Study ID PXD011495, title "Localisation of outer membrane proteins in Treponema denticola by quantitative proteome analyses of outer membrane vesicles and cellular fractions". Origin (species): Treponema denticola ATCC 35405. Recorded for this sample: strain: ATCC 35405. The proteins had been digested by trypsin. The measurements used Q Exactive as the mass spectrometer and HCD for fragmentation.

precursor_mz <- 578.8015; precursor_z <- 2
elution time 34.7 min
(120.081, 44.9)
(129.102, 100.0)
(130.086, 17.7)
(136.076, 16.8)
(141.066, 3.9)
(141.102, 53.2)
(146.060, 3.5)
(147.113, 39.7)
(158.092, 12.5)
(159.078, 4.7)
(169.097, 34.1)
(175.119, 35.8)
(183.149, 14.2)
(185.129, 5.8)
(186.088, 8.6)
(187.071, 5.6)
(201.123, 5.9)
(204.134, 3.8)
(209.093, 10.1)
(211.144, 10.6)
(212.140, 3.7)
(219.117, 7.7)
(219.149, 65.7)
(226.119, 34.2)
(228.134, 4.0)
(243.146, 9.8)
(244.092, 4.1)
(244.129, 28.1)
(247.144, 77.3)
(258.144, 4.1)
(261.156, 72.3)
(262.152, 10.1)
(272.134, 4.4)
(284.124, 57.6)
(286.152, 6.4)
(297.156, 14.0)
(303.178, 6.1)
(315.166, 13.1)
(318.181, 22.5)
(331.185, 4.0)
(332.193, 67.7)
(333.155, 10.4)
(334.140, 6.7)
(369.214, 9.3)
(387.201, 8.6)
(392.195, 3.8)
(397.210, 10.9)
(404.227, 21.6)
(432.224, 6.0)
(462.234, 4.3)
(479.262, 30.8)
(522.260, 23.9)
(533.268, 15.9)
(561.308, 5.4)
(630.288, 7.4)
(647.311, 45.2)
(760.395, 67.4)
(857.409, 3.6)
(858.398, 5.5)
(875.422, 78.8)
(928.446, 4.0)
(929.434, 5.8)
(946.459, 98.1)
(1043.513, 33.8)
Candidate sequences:
  IPADLNETQR	very high
Modifications: none; Molecular formula: C48H81N15O18; Matched intensity: 40%; Cleavages seen: 9 of 9; Species: Treponema denticola; Observed mass: 1155.588 Da
Explained peaks: y1 175.119; y2 303.178; y3 404.227; y4 533.268; y5 647.311; y6 760.395; y7 875.422; y8 946.459; y9 1043.513; y9^2+ 522.260; b2 211.144; b4 397.210; y1-17 158.092; y2-17 286.152; y3-17 387.201; y5-17 630.288; y7-18 857.409; y7-17 858.398; y8-18 928.446; y8-17 929.434; a2 183.149; a4 369.214; int. PAD 284.124